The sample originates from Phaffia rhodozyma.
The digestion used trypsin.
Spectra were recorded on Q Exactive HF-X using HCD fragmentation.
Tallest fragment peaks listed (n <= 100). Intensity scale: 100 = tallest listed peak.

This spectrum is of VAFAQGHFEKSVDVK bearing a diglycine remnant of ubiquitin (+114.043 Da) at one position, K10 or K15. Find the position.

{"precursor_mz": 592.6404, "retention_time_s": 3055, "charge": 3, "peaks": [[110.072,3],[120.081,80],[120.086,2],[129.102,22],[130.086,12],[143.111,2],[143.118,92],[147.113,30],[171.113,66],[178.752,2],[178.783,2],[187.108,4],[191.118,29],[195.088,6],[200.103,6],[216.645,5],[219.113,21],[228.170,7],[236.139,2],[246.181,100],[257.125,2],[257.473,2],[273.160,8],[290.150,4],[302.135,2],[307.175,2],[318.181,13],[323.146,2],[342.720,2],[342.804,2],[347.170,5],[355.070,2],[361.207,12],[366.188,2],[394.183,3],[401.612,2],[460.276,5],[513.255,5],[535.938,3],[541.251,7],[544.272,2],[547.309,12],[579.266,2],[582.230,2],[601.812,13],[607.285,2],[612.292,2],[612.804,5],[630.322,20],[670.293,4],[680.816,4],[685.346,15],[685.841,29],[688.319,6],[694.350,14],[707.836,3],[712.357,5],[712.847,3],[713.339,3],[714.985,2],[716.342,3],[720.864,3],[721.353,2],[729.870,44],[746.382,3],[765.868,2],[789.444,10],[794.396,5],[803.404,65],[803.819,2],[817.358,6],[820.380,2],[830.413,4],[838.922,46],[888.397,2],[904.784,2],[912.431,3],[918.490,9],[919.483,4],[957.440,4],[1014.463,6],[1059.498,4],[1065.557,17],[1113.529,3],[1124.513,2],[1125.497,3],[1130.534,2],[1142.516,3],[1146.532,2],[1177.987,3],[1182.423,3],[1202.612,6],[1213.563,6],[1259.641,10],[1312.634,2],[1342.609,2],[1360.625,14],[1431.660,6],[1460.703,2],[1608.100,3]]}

Modification at K10 explains y1 at 147.113, y2 at 246.181 and y3 at 361.207; modification at K15 does not. The location is K10: VAFAQGHFEK[+114.0429]SVDVK.

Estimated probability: 99%
Assignments:
  110.072 immonium H
  120.081 immonium F
  129.102 y1-H2O
  130.086 y1-NH3
  143.118 a2
  147.113 y1
  171.113 b2
  187.108 SV internal
  191.118 AF-CO internal
  195.088 GH internal
  200.103 AQ internal
  219.113 AF internal
  228.170 y2-H2O
  246.181 y2
  257.125 AQG internal
  290.150 AFA internal
  302.135 SVD internal
  318.181 b3
  323.146 QGH internal
  347.170 FAQ internal
  361.207 y3
  394.183 AQGH internal
  460.276 y4
  535.938 y13^3
  544.272 K[+114.0429]SVD internal
  547.309 y5
  601.812 y9^2
  630.322 y10^2
  685.346 y11-H2O^2
  685.841 y11-NH3^2
  694.350 y11^2
  720.864 y12-H2O^2
  721.353 y12-NH3^2
  729.870 y12^2
  765.868 b13^2
  789.444 y6
  794.396 y13-H2O^2
  803.404 y13^2
  830.413 y14-NH3^2
  838.922 y14^2
  918.490 y7
  1065.557 y8
  1202.612 y9
  1259.641 y10